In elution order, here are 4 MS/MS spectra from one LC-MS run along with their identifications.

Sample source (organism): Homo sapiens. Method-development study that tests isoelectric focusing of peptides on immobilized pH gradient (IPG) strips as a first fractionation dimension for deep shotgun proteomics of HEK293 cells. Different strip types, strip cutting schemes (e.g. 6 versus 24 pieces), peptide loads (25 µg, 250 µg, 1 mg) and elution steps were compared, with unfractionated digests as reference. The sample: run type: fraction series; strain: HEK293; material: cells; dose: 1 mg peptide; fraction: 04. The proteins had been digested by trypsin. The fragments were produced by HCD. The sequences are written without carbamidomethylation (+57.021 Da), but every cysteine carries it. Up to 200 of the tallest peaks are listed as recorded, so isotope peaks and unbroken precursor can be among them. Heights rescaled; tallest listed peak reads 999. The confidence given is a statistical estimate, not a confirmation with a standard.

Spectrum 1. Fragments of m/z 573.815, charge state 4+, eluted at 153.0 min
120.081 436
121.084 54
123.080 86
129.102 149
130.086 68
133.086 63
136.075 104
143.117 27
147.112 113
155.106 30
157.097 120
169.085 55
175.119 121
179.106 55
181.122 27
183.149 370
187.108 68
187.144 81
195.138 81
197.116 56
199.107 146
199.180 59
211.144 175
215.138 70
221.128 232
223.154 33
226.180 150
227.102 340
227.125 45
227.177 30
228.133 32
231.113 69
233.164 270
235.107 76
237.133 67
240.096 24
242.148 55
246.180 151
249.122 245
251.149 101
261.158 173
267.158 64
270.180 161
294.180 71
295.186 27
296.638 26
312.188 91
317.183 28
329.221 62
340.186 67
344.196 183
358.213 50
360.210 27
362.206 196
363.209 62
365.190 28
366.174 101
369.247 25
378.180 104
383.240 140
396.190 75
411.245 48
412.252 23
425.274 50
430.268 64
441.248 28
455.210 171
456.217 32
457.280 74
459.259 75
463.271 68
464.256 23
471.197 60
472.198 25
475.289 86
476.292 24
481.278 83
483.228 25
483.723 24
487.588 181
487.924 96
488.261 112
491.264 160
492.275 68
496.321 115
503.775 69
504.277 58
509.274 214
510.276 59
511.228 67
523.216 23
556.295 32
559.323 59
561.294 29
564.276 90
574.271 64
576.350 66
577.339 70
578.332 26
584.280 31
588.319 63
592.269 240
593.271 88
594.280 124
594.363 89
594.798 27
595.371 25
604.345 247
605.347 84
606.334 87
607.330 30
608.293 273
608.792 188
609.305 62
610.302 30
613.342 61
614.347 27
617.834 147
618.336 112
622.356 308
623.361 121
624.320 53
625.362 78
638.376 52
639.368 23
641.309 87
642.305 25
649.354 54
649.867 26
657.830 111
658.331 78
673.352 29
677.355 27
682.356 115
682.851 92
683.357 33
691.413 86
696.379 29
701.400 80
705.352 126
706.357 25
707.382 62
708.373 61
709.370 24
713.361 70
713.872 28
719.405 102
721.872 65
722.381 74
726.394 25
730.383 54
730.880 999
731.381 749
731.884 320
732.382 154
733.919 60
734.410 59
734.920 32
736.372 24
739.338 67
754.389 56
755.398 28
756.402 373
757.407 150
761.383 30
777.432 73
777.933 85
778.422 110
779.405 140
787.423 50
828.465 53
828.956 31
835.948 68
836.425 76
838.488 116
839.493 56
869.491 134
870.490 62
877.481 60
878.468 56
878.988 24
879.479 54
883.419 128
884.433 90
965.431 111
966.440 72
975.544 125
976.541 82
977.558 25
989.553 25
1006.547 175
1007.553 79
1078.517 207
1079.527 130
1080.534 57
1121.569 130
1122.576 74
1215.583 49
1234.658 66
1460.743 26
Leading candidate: LFTFLPLPEIDHIMQ[Deamidated]LHVK [0.99]
Intensity explained: 60%
Annotated peaks: 147.112 y1, 246.180 y2, 383.240 y3, 496.321 y4, 625.362 y5, 756.402 y6, 869.491 y7, 1006.547 y8, 503.775 y8^2+, 1121.569 y9, 561.294 y9^2+, 1234.658 y10, 617.834 y10^2+, 682.356 y11^2+, 1460.743 y12, 730.880 y12^2+, 487.588 y12^3+, 787.423 y13^2+, 835.948 y14^2+, 261.158 b2, 362.206 b3, 509.274 b4, 622.356 b5, 719.405 b6, 129.102 y1-18, 130.086 y1-17, 673.352 y11-18^2+, 721.872 y12-18^2+, 778.422 y13-18^2+, 344.196 b3-18, 491.264 b4-18, 604.345 b5-18, 701.400 b6-18, 233.164 a2, 481.278 a4, 594.363 a5, 691.413 a6, 183.149 int(LP-28), 199.107 int(PE-28), 211.144 int(LP), 221.128 int(FT-28), 223.154 int(HI-28), 227.102 int(PE), 231.113 int(FT-18), 237.133 int(HV), 249.122 int(FT), 251.149 int(HI), 340.186 int(LPE), 358.213 int(FLP), 366.174 int(IDH), 378.180 int(FTF-18), 396.190 int(FTF), 455.210 int(PEID), 459.259 int(TFLP), 511.228 int(HIMQ[Deamidated]), 592.269 int(PEIDH), 705.352 int(PEIDHI), 120.081 immonium F, 121.084 immonium F isotope, 363.209 b3 isotope, 456.217 int(PEID) isotope, 487.924 y12^3+ isotope, 488.261 y12^3+ 2nd isotope, 504.277 y8^2+ isotope, 510.276 b4 isotope, 593.271 int(PEIDH) isotope, 595.371 a5 isotope, 605.347 b5-18 isotope, 618.336 y10^2+ isotope, 623.361 b5 isotope, 706.357 int(PEIDHI) isotope, 731.381 y12^2+ isotope, 731.884 y12^2+ 2nd isotope, 732.382 y12^2+ 3rd isotope, 757.407 y6 isotope, 870.490 y7 isotope, 1007.553 y8 isotope, 1122.576 y9 isotope

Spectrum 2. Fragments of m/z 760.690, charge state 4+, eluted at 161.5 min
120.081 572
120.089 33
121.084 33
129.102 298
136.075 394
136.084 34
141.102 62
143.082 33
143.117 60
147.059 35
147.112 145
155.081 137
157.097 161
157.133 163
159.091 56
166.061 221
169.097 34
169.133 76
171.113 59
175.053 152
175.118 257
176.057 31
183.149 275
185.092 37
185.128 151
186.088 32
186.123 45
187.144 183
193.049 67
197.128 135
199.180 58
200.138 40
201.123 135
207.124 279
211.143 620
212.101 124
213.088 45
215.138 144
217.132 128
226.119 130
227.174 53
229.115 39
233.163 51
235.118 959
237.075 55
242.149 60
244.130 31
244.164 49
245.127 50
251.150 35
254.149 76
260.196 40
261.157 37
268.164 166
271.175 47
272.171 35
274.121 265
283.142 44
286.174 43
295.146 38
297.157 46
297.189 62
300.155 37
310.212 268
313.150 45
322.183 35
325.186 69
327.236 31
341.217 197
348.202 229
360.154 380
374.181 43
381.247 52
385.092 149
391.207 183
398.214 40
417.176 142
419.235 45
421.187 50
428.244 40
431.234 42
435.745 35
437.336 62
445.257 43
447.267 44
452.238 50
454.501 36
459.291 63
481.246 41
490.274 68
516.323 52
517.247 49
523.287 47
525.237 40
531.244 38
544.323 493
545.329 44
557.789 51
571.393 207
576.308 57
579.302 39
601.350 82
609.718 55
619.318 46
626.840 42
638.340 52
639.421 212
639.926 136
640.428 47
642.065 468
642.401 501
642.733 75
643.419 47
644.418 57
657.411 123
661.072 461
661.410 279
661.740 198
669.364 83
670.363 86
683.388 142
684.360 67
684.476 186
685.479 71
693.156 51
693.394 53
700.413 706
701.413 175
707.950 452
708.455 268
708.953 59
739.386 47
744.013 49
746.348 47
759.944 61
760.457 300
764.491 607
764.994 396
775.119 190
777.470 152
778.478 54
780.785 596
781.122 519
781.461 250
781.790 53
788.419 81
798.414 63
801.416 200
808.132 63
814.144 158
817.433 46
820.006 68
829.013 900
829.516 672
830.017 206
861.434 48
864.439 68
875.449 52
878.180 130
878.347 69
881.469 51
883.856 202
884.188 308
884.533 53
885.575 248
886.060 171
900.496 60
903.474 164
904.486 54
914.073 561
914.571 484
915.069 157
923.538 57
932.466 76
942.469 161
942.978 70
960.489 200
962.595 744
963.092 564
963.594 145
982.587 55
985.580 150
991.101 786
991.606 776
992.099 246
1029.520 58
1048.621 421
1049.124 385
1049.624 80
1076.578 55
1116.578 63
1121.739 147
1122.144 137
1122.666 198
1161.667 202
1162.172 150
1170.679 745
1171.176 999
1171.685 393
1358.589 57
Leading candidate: [Carbamyl]-IPHPLVPFDGPGLELHRPNLLLGLIIR [0.99]
Intensity explained: 73%
Annotated peaks: 175.118 y1, 571.393 y5, 684.476 y6, 1121.739 y10, 639.421 y11^2+, 707.950 y12^2+, 764.491 y13^2+, 829.013 y14^2+, 914.073 y16^2+, 609.718 y16^3+, 962.595 y17^2+, 642.065 y17^3+, 991.101 y18^2+, 661.072 y18^3+, 1048.621 y19^2+, 1122.144 y20^2+, 1170.679 y21^2+, 780.785 y21^3+, 883.856 y24^3+, 157.097 b1, 254.149 b2, 391.207 b3, 601.350 b5, 700.413 b6, 1116.578 b10, 271.175 y2-17, 820.006 y14-18^2+, 982.587 y18-17^2+, 1161.667 y21-18^2+, 129.102 a1, 143.117 int(GL-28), 155.081 int(GP), 169.133 int(VP-28), 171.113 int(GL), 183.149 int(PL-28), 197.128 int(VP), 199.180 int(LL-28), 207.124 int(PH-28), 211.143 int(PL), 212.101 int(PN), 217.132 int(PF-28), 227.174 int(LL), 235.118 int(PH), 245.127 int(PF), 251.150 int(LH), 268.164 int(PGL), 300.155 int(GLE), 310.212 int(PLV), 325.186 int(PNL), 341.217 int(NLL), 348.202 int(HPL), 360.154 int(PFD), 417.176 int(PFDG), 445.257 int(PHPL), 447.267 int(HPLV), 544.323 int(PHPLV), 120.081 immonium F, 121.084 immonium F isotope, 545.329 int(PHPLV) isotope, 639.926 y11^2+ isotope, 640.428 y11^2+ 2nd isotope, 642.401 y17^3+ isotope, 642.733 y17^3+ 2nd isotope, 661.410 y18^3+ isotope, 661.740 y18^3+ 2nd isotope, 685.479 y6 isotope, 701.413 b6 isotope, 708.455 y12^2+ isotope, 708.953 y12^2+ 2nd isotope, 764.994 y13^2+ isotope, 781.122 y21^3+ isotope, 781.461 y21^3+ 2nd isotope, 781.790 y21^3+ 3rd isotope, 829.516 y14^2+ isotope, 830.017 y14^2+ 2nd isotope, 884.188 y24^3+ isotope, 914.571 y16^2+ isotope, 915.069 y16^2+ 2nd isotope, 963.092 y17^2+ isotope, 963.594 y17^2+ 2nd isotope, 991.606 y18^2+ isotope, 992.099 y18^2+ 2nd isotope, 1049.124 y19^2+ isotope, 1049.624 y19^2+ 2nd isotope, 1162.172 y21-18^2+ isotope, 1171.176 y21^2+ isotope, 1171.685 y21^2+ 2nd isotope

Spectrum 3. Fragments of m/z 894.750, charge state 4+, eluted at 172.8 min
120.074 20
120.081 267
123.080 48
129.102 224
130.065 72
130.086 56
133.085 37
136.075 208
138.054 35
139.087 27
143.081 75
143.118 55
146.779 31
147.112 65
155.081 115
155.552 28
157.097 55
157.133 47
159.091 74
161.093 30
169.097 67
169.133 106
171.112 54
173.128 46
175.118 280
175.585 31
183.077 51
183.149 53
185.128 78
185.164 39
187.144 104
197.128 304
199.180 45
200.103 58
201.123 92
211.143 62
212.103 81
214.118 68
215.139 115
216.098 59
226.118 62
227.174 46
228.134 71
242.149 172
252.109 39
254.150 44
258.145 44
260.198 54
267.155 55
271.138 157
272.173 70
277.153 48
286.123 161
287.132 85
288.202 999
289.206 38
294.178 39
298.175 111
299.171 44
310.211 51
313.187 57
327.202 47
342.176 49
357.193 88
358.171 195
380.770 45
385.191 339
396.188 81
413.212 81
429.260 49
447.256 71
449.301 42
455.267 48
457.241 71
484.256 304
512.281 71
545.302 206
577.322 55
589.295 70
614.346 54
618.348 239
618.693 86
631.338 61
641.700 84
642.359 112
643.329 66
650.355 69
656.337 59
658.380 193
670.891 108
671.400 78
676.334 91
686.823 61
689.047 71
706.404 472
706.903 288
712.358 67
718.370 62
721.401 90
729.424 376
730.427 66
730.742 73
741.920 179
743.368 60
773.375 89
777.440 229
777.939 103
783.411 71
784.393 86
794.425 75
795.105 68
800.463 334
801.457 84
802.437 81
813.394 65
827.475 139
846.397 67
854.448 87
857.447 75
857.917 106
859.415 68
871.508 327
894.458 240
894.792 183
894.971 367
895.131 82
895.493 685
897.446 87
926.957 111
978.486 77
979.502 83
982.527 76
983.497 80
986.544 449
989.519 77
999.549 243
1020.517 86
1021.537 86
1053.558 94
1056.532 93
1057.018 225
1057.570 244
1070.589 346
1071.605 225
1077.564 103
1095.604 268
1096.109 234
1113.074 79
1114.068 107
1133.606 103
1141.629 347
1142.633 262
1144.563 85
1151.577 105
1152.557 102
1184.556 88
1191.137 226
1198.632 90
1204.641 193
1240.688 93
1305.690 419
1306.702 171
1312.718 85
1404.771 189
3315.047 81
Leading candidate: LPVSLAGHPVVAAQAAAVQAAAAQAAVAAQAAALEQLR isolated at M+1 [0.90]
Intensity explained: 31%
Annotated peaks: 175.118 y1, 288.202 y2, 545.302 y4, 658.380 y5, 729.424 y6, 800.463 y7, 871.508 y8, 999.549 y9, 1070.589 y10, 1141.629 y11, 1240.688 y12, 211.143 b2, 310.211 b3, 670.891 b14^2+, 706.404 b15^2+, 741.920 b16^2+, 777.440 b17^2+, 982.527 y9-17, 1053.558 y10-17, 183.149 a2, 214.118 int(AAA), 242.149 int(LAG), 271.138 int(AAQ), 299.171 int(AVQ), 313.187 int(AAAV), 327.202 int(AAAL), 342.176 int(AAQA), 289.206 y2 isotope, 706.903 b15^2+ isotope, 730.427 y6 isotope, 777.939 b17^2+ isotope, 1142.633 y11 isotope

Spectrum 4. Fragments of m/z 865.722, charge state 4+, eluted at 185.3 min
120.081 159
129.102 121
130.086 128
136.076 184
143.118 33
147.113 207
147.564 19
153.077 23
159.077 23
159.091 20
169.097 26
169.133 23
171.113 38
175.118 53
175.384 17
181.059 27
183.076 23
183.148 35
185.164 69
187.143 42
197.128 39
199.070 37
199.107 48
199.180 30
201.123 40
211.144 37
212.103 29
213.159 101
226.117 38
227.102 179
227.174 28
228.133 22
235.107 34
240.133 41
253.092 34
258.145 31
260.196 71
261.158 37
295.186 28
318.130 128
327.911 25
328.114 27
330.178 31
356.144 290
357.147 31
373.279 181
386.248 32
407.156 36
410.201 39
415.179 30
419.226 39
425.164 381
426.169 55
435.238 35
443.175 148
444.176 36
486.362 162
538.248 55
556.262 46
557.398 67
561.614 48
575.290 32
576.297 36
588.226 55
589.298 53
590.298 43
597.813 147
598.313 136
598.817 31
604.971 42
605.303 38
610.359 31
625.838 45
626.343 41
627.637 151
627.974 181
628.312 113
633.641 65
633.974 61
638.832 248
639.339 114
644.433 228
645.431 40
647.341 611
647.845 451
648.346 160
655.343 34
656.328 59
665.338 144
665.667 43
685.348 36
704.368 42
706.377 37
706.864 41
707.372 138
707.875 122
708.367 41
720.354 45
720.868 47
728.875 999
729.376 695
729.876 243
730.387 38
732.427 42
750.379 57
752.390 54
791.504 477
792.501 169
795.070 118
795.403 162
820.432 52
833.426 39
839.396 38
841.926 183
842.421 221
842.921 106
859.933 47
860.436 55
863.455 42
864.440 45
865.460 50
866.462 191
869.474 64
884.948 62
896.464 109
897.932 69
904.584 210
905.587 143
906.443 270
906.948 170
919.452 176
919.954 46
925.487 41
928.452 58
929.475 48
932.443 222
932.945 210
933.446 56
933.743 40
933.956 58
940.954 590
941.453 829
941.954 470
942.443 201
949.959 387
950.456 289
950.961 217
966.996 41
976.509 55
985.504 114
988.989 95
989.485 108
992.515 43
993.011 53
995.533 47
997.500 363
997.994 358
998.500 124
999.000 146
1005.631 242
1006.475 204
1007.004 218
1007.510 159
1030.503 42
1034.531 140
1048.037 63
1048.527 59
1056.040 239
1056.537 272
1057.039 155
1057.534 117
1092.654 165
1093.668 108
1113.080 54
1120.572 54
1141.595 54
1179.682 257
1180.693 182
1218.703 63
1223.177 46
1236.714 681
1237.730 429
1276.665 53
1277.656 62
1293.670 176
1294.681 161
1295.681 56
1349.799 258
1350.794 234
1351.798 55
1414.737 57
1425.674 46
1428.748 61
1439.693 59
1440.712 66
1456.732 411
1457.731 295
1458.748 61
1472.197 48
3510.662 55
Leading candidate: [Carbamyl]-HHYLRPSLFVYPEESLVIGSSTLFSALLIK [0.99]
Intensity explained: 70%
Annotated peaks: 147.113 y1, 260.196 y2, 373.279 y3, 187.143 y3^2+, 486.362 y4, 557.398 y5, 644.433 y6, 791.504 y7, 904.584 y8, 1005.631 y9, 1092.654 y10, 1179.682 y11, 1236.714 y12, 1349.799 y13, 318.130 b2, 750.379 b5, 597.813 b9^2+, 1293.670 b10, 647.341 b10^2+, 1456.732 b11, 728.875 b11^2+, 841.926 b13^2+, 561.614 b13^3+, 906.443 b14^2+, 949.959 b15^2+, 633.641 b15^3+, 1056.040 b17^2+, 704.368 b17^3+, 129.102 y1-18, 130.086 y1-17, 1218.703 y12-18, 610.359 y12-17^2+, 1030.503 b8-17, 589.298 b9-17^2+, 1276.665 b10-17, 638.832 b10-17^2+, 1439.693 b11-17, 720.354 b11-17^2+, 897.932 b14-17^2+, 940.954 b15-18^2+, 941.453 b15-17^2+, 997.500 b16-18^2+, 153.077 a1, 1428.748 a11, 143.118 int(IG-28), 159.077 int(SA), 171.113 int(IG), 185.164 int(LV-28), 199.107 int(PE-28), 199.180 int(LL-28), 201.123 int(SL), 213.159 int(LV), 227.102 int(PE), 227.174 int(LL), 235.107 int(FS), 240.133 int(IGS-18), 258.145 int(IGS), 261.158 int(LF), 356.144 int(PEE), 419.226 int(LFSA), 443.175 int(PEES), 556.262 int(PEESL), 707.372 int(PSLFVY), 120.081 immonium F, 136.076 immonium Y, 357.147 int(PEE) isotope, 444.176 int(PEES) isotope, 598.313 b9^2+ isotope, 598.817 b9^2+ 2nd isotope, 633.974 b15^3+ isotope, 639.339 b10-17^2+ isotope, 645.431 y6 isotope, 647.845 b10^2+ isotope, 648.346 b10^2+ 2nd isotope, 729.376 b11^2+ isotope, 729.876 b11^2+ 2nd isotope, 792.501 y7 isotope, 842.421 b13^2+ isotope, 842.921 b13^2+ 2nd isotope, 905.587 y8 isotope, 906.948 b14^2+ isotope, 941.954 b15-17^2+ isotope, 950.456 b15^2+ isotope, 950.961 b15^2+ 2nd isotope, 997.994 b16-18^2+ isotope, 998.500 b16-18^2+ 2nd isotope, 999.000 b16-18^2+ 3rd isotope, 1056.537 b17^2+ isotope, 1057.039 b17^2+ 2nd isotope, 1057.534 b17^2+ 3rd isotope, 1180.693 y11 isotope, 1294.681 b10 isotope, 1295.681 b10 2nd isotope, 1350.794 y13 isotope, 1351.798 y13 2nd isotope, 1457.731 b11 isotope